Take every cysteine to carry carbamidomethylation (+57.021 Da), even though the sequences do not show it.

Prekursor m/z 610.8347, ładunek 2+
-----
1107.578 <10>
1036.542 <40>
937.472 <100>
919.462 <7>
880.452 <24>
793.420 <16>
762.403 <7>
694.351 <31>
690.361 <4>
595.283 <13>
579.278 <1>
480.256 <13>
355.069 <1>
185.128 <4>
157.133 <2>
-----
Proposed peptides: {"LAVGSVVDSAFR": "high, 99%"}
PTMs: none; Monoisotopic mass: 1219.6561 Da; Intensity explained: 95%; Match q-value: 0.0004; Source protein: Podocan (PODN, Q7Z5L7); Location: 558-569; Protein's organism: Homo sapiens; Neutral mass: 1219.655 Da
Annotation:
  480.256 y4
  595.283 y5
  694.351 y6
  793.420 y7
  880.452 y8
  937.472 y9
  1036.542 y10
  1107.578 y11
  185.128 b2
  919.462 y9-H2O
  157.133 a2

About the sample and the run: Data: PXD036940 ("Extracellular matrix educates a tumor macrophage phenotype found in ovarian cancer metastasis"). Organism(s): Homo sapiens. Conditions of this sample: clinical group: ovarian cancer metastasis; extract: ECM enrichment, urea solubilization, trypsin digest. The digestion used trypsin. What were the spectra measured on? Q Exactive.